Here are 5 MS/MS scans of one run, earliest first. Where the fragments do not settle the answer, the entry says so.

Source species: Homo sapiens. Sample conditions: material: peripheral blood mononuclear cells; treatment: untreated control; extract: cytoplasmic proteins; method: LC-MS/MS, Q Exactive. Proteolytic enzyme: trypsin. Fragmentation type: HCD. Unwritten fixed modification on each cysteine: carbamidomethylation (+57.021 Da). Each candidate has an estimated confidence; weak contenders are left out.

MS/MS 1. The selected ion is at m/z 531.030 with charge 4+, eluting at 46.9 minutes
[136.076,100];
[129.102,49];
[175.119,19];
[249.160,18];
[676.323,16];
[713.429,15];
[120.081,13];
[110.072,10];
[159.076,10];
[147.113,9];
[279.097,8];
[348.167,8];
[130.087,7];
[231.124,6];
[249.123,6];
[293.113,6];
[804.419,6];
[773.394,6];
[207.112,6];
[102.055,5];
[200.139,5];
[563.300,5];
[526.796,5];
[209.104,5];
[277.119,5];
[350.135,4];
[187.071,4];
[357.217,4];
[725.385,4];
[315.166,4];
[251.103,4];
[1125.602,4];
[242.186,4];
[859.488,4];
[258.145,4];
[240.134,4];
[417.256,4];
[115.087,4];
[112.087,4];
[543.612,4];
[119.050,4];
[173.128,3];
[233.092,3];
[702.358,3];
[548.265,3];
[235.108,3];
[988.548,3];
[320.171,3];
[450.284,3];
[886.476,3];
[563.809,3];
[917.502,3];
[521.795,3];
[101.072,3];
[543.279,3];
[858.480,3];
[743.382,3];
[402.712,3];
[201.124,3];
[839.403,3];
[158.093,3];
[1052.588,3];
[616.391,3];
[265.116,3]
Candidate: LYDAYELKHALKGAGTNEK, fairly high
Peaks accounted for:
147.113 → y1+
548.265 → y5+
676.323 → y7+
804.419 → y8+
402.712 → y8++
917.502 → y9+
988.548 → y10+
1125.602 → y11+
563.300 → y11++
129.102 → y1-H2O+
130.087 → y1-NH3+
258.145 → y2-H2O+
743.382 → b13-NH3++
249.160 → a2+
159.076 → internal-GT
187.071 → internal-DA
207.112 → internal-AY-CO
209.104 → internal-HA
235.108 → internal-AY
242.186 → internal-LK
251.103 → internal-YD-CO
265.116 → internal-YE-CO
279.097 → internal-YD
293.113 → internal-YE
350.135 → internal-YDA
450.284 → internal-LKHA
102.055 → imm. E
110.072 → imm. H
136.076 → imm. Y

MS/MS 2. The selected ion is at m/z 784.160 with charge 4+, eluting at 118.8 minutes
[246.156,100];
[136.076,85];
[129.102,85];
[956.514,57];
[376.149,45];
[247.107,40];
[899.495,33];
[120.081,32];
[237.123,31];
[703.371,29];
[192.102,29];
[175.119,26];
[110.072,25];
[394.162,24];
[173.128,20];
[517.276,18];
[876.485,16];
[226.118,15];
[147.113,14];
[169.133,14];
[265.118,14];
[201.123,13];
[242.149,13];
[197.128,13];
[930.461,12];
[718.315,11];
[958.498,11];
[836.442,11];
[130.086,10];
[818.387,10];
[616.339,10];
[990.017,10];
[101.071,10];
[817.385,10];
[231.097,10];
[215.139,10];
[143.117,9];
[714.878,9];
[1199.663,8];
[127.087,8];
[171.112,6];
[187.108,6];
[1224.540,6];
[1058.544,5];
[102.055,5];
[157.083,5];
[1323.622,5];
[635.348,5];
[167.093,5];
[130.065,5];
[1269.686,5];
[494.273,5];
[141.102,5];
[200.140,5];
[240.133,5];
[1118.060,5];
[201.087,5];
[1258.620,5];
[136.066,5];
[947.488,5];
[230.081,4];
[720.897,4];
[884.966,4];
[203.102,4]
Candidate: YTELPYGREDVLKEAVAN[Deamidated]KGPVSVGVDAR, low / YTELPYGREDVLKEAVANKGPVSVGVDAR with an M+1 precursor, very low
Peaks accounted for for the first candidate:
175.119 → y1+
246.156 → y2+
517.276 → y5+
616.339 → y6+
703.371 → y7+
899.495 → y9+
956.514 → y10+
720.897 → y15++
265.118 → b2+
394.162 → b3+
1224.540 → b10+
1323.622 → b11+
1118.060 → b20++
247.107 → b2-H2O+
376.149 → b3-H2O+
237.123 → a2+
143.117 → internal-AV-CO
169.133 → internal-PV-CO
171.112 → internal-AV
187.108 → internal-VS
197.128 → internal-PV
201.087 → internal-EA
203.102 → internal-TE-CO
231.097 → internal-TE
242.149 → internal-AVA
718.315 → internal-PYGRED
102.055 → imm. E
136.076 → imm. Y

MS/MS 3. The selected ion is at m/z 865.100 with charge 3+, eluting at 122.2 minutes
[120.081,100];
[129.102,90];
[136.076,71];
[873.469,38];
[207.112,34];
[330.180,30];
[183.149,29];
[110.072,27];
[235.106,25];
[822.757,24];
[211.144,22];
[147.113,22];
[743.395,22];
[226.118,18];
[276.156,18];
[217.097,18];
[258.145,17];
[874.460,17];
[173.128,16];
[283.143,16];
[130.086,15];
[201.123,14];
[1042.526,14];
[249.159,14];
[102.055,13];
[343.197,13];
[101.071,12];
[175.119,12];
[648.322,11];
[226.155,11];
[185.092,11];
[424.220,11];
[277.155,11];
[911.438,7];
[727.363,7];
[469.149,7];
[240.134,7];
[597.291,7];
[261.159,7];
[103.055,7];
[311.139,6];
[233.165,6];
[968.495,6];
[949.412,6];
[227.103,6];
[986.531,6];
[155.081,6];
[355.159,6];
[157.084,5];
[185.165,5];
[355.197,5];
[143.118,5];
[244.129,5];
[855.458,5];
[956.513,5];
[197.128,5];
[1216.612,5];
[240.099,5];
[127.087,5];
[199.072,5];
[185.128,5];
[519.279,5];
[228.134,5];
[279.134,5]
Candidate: FSLYFLAYEDKN[Deamidated]DIPKEKDEK, low / FSLYFLAYEDKNDIPKEKDEK with an M+1 precursor, very low
Peaks accounted for for the first candidate:
147.113 → y1+
276.156 → y2+
519.279 → y4+
648.322 → y5+
873.469 → y7+
1216.612 → y10+
235.106 → b2+
129.102 → y1-H2O+
130.086 → y1-NH3+
258.145 → y2-H2O+
855.458 → y7-H2O+
217.097 → b2-H2O+
330.180 → b3-H2O+
207.112 → a2+
173.128 → internal-SL-CO
183.149 → internal-IP-CO
185.128 → internal-LA
201.123 → internal-SL
211.144 → internal-IP
226.155 → internal-PK
233.165 → internal-FL-CO
244.129 → internal-DK
249.159 → internal-LY-CO
261.159 → internal-FL
277.155 → internal-LY
283.143 → internal-YF-CO
311.139 → internal-YF
355.197 → internal-PKE
727.363 → internal-PKEKDE
102.055 → imm. E
120.081 → imm. F
136.076 → imm. Y

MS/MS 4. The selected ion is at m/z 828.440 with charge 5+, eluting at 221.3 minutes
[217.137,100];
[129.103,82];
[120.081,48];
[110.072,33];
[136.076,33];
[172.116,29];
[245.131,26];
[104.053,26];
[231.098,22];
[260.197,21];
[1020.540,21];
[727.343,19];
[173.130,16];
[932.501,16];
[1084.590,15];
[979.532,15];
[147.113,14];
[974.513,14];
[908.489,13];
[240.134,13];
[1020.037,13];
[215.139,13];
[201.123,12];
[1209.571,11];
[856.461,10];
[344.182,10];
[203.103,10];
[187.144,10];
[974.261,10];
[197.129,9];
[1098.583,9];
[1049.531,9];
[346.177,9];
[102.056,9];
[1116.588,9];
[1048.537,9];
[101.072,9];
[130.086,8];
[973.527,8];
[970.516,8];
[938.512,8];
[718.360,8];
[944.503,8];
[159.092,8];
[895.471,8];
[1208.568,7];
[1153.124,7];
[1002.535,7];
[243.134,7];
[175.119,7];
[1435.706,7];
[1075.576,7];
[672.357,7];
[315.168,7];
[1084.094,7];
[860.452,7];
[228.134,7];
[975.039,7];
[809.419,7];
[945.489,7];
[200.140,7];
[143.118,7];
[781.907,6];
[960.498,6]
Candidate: MLTELEKALN[Deamidated]SIIDVYHKYSLIKGNFHAVYRDDLK, low / MLTELEKALNSIIDVYHKYSLIKGN[Deamidated]FHAVYRDDLK, low / MLTELEKALNSIIDVYHKYSLIKGNFHAVYRDDLK with an M+1 precursor, very low
Peaks accounted for for the first candidate:
147.113 → y1+
260.197 → y2+
809.419 → y6+
908.489 → y7+
979.532 → y8+
1116.588 → y9+
781.907 → y13++
938.512 → y16++
1020.037 → y17++
1084.094 → y18++
1098.583 → y28+++
245.131 → b2+
346.177 → b3+
129.103 → y1-H2O+
130.086 → y1-NH3+
315.168 → y5-NH3++
1075.576 → y18-NH3++
217.137 → a2+
173.130 → internal-SI-CO
187.144 → internal-LT-CO
197.129 → internal-LT-H2O
200.140 → internal-KA
201.123 → internal-SI
203.103 → internal-TE-CO
215.139 → internal-LT
231.098 → internal-TE
243.134 → internal-EL
344.182 → internal-LTE
102.056 → imm. E
104.053 → imm. M
110.072 → imm. H
120.081 → imm. F
136.076 → imm. Y
1020.540 → y17++ isotope
1084.590 → y18++ isotope

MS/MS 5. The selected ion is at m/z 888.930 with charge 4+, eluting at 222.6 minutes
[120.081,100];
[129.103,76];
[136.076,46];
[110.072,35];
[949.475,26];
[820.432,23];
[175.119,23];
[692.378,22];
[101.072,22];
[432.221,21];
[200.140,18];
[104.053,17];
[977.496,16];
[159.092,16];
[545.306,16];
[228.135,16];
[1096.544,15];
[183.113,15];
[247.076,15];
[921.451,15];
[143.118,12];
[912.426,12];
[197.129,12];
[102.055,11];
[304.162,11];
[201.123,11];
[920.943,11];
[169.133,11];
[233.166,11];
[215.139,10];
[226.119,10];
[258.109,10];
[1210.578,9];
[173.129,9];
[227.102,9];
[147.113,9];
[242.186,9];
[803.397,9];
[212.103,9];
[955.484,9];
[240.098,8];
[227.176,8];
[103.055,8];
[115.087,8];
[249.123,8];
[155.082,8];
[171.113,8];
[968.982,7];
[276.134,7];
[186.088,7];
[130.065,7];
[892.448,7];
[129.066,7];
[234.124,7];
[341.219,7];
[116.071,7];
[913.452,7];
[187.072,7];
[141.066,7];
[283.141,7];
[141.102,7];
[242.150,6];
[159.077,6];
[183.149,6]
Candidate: QVLKFTLDCTHPVEDGIMDAANFEQFLQER with an M+1 precursor, fairly high
Peaks accounted for:
175.119 → y1+
304.162 → y2+
432.221 → y3+
545.306 → y4+
692.378 → y5+
820.432 → y6+
949.475 → y7+
1096.544 → y8+
1210.578 → y9+
228.135 → b2+
341.219 → b3+
892.448 → b15++
920.943 → b16++
977.496 → b17++
803.397 → y6-NH3+
968.982 → b17-NH3++
101.072 → a1+
200.140 → a2+
143.118 → internal-GI-CO
159.077 → internal-DA-CO
169.133 → internal-PV-CO
171.113 → internal-GI
186.088 → internal-AN
187.072 → internal-DA
197.129 → internal-PV
215.139 → internal-TL
240.098 → internal-EQ-H2O
242.150 → internal-LQ
242.186 → internal-LK
247.076 → internal-MD
249.123 → internal-FT
258.109 → internal-EQ
276.134 → internal-QF
102.055 → imm. E
104.053 → imm. M
110.072 → imm. H
120.081 → imm. F
921.451 → b16++ isotope